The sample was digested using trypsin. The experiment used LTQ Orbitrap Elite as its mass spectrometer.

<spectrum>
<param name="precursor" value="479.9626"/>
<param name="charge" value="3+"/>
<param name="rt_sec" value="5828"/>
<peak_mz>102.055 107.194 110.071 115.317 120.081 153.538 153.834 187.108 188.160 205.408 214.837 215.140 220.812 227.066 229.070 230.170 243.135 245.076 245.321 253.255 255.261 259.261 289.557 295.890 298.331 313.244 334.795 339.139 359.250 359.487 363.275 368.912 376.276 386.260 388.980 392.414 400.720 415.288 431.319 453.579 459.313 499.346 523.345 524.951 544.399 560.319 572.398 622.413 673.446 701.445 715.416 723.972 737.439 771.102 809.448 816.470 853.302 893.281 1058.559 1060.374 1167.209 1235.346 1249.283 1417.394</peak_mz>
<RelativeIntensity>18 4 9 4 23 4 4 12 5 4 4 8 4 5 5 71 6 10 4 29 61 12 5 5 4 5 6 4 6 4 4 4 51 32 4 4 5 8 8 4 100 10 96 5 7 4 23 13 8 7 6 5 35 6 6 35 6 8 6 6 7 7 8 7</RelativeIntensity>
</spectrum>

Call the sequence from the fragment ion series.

At charge 3+, a precursor m/z of 479.9626 gives a neutral mass of 1436.866 Da.

y series, reading in from the C-terminus, initial value water plus a proton (19.018):
y1 376.276: +357.258 = K(+229.16)
y2 523.345: +147.069 = F
y3 622.413: +99.068 = V
y4 737.439: +115.026 = D
Final y -> MH+: 700.43 = an open gap

b series, reading in from the N-terminus, initial value a proton (1.007):
b2 459.313: +458.306 = a gap that may be K(+229.16) + T (this step gives no order)
b3 572.398: +113.085 = L/I
b4 701.445: +129.047 = E
b5 816.470: +115.025 = D
Last b ion to whole peptide (MH+, less water): 603.39 = an open gap

Reading, N- to C-terminus: {458.306}LEDVFK[TMT6plex] (unresolved stretches are given as masses). Each L may be isoleucine.

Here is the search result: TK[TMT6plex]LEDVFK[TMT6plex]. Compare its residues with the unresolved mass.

The gap of 458.306 is TK[TMT6plex], calculated 458.306.
Its calculated mass is 1436.864 Da, and the precursor gives 1436.866.

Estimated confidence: confident
Ions assigned: 102.06 = immonium E, 120.08 = immonium F, 215.14 = internal LE-28, 227.07 = internal ED-18, 230.17 = tag ion, 243.14 = internal LE, 245.08 = internal ED, 359.25 = y1-17, 376.28 = y1, 431.32 = a2, 459.31 = b2, 523.35 = y2, 544.40 = a3, 572.40 = b3, 622.41 = y3, 673.45 = a4, 701.45 = b4, 715.42 = internal K[TMT6plex]LED, 737.44 = y4, 816.47 = b5